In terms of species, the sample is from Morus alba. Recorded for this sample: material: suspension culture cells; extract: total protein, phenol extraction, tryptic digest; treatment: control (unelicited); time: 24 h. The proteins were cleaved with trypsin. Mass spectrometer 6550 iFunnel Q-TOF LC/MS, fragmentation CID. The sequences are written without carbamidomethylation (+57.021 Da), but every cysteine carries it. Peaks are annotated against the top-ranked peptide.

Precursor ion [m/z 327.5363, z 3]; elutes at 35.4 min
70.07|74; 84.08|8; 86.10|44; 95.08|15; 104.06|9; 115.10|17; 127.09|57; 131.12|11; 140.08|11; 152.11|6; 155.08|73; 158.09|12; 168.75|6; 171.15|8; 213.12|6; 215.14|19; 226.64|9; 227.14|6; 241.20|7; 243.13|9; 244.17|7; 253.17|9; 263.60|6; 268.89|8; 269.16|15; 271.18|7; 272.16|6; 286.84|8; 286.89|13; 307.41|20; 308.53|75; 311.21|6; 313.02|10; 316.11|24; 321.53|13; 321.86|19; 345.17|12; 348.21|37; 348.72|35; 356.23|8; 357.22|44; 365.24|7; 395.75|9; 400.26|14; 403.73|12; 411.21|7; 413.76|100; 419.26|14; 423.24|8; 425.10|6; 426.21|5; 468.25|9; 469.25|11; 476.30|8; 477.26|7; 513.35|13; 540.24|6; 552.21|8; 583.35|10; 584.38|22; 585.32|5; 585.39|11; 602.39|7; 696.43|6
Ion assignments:
y2 +PK: 244.17
y4 +LR: 513.35
y5 +A: 584.38
y6 2+ +E: 357.22
y7 2+ +L: 413.76
y8 3+ +P: 308.53
b2 +GP: 155.08
b5 +LEA: 468.25
y2-NH3: 227.14
y6-H2O 2+: 348.21
a2: 127.09
precursor-H2O 3+: 321.53
precursor-NH3 3+: 321.86
imm. P: 70.07
imm. L/I: 86.10
ID: GPLEALRPK
Assignment confidence: 0.90
Elemental formula: C44H77N13O12; Share of listed intensity explained: 54%; Cleavages seen: 6 of 8; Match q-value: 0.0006; From protein: Negatively light-regulated protein (L484_010346, W9RND1); Residues the ladder does not order: L6-R7, P8-K9